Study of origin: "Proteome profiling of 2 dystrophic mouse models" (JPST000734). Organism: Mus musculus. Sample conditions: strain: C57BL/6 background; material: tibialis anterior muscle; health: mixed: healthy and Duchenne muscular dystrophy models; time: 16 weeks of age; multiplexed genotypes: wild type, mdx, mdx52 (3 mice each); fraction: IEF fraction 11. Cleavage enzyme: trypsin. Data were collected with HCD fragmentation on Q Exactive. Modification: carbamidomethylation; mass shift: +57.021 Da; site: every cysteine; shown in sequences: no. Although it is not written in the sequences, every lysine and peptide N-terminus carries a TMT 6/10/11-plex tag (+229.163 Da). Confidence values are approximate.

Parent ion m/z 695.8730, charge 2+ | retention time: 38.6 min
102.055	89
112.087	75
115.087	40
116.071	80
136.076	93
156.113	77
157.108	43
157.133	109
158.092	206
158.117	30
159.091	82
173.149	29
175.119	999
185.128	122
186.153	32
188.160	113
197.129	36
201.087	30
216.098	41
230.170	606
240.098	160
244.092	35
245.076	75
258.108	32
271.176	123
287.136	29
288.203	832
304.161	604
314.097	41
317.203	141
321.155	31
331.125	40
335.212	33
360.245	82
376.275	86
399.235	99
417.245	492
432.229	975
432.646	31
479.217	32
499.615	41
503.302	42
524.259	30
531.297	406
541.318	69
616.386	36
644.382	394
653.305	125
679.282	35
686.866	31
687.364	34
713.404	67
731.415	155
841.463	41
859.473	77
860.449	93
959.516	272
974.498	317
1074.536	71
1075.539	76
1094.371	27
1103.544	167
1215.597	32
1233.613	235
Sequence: SDVLSQDELR, confident, 99%
PTMs: only the fixed ones
Elemental formula: C55[13C]4H100N15[15N]O22
Calculated mass: 1389.7303 Da
Error: +0.9 ppm
Explained intensity: 73%
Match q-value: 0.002
Protein match: Centriole and centriolar satellite protein OFD1 (Ofd1, Q80Z25)
Position in protein: 10-19
Observed mass: 1389.731 Da
Marked peaks: 175.119 [y1]; 432.229 [b2]; 288.203 [y2]; 230.170 [whole tag]; 417.245 [y3]; 531.297 [b3]; 644.382 [b4]; 974.498 [b7]; 959.516 [y8]; 158.092 [y1-NH3]; 1103.544 [b8]; 731.415 [b5]; 317.203 [b1]; 271.176 [y2-NH3]; 399.235 [y3-H2O]; 860.449 [y7]; 102.055 [Imm-E]; 859.473 [b6]; 1075.539 [y9 M+1]; 112.087 [Imm-R-NH3]; 245.076 [internal DE]; 1074.536 [y9]; 713.404 [b5-H2O]; 157.108 [y1-H2O]; 503.302 [a3]; 216.098 [internal SQ]; 841.463 [b6-H2O]; 331.125 [internal SQD]; 616.386 [a4]; 244.092 [internal QD]; 687.364 [precursor-NH3(2+)]; 686.866 [precursor-H2O(2+)]